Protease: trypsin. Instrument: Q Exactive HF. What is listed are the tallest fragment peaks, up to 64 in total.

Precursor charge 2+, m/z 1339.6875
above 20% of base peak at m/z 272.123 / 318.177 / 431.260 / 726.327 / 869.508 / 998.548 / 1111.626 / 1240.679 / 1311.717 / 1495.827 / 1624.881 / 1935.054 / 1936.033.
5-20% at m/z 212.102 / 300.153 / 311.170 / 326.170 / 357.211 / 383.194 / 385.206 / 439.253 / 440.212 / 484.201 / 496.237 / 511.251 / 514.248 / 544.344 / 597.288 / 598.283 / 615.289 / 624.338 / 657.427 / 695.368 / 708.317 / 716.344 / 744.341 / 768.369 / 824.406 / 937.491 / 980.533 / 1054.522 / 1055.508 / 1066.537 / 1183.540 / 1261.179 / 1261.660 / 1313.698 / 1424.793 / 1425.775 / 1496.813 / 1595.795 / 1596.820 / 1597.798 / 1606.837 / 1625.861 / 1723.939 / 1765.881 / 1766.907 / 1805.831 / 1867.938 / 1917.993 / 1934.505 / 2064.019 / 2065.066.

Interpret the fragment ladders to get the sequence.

At charge 2+, a precursor m/z of 1339.6875 gives a neutral mass of 2677.360 Da.

y series, C-terminal end first, starting from the mass of water plus a proton (19.018):
y? 318.177: +299.159 = a mass that would fit L/I + W
y? 431.260: +113.083 = L/I
y? 544.344: +113.084 = L/I
y? 657.427: +113.083 = L/I
y? 869.508: +212.081 = a mass that would fit D + P
y? 998.548: +129.040 = E
y? 1111.626: +113.078 = L/I
y? 1240.679: +129.053 = E
y? 1311.717: +71.038 = A
y? 1424.793: +113.076 = L/I
y? 1495.827: +71.034 = A
y? 1624.881: +129.054 = E
y? 1723.939: +99.058 = V
y? 1935.054: +211.115 = a mass that would fit N + P
Gap from the last y ion to MH+: 743.31 = a gap, not read here

b ions, from the N-terminus, starting at a proton (1.007):
b? 272.123: +271.116 = a mass that would fit D + R
b? 385.206: +113.083 = L/I
b? 514.248: +129.042 = E
b? 615.289: +101.041 = T
b? 744.341: +129.052 = E
b? 1183.540: +439.199 = a gap, not read here

The steps fix <gap 271.116>LETE<gap 211.115>VEALAELE<gap 212.081>LLL<gap 299.159>, where a mass stands for residues that they leave open. Any L could be I.

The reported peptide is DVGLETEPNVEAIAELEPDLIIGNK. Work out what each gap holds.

271.116 = DVG (calculated 271.117)
211.115 = PN (calculated 211.096)
212.081 = PD (calculated 212.080)
299.159 = GNK (calculated 299.159)
Total: 2677.370 Da calculated, 2677.360 Da from the precursor.

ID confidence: 99%
Marked peaks: 869.51: y8, 1935.05: y18, 1311.72: y12, 998.55: y9, 431.26: y4, 1240.68: y11, 1111.63: y10, 318.18: y3, 1624.88: y15, 1495.83: y14, 726.33: b7-H2O, 272.12: b3, 1424.79: y13, 514.25: b5, 624.34: int. PNVEAI, 657.43: y6, 744.34: b7, 511.25: int. PNVEA, 597.29: b6-H2O, 385.21: b4, 311.17: int. PNV, 544.34: y5, 615.29: b6, 212.10: int. PN, 439.25: int. PDLI, 1917.99: y18-NH3, 440.21: int. EPNV, 980.53: y9-H2O, 1183.54: b11, 496.24: b5-H2O, 300.15: int. GLE, 1606.84: y15-H2O, 357.21: a4, 326.17: int. PDL, 1723.94: y16, 716.34: a7